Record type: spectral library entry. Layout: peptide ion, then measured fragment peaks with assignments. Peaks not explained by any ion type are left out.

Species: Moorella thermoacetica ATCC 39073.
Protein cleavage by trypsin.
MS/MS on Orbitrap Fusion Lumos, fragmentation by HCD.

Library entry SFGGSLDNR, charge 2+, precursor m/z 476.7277
[120.081,168] imm F
[158.092,69] y1-NH3
[175.119,315] y1
[207.113,977] a2
[235.107,102] b2
[289.162,311] y2
[404.188,73] y3
[467.724,218] precursor-H2O^2
[468.216,220] precursor-NH3^2
[517.277,65] y4
[661.328,157] y6
[718.348,999] y7
Estimated probability: 0.99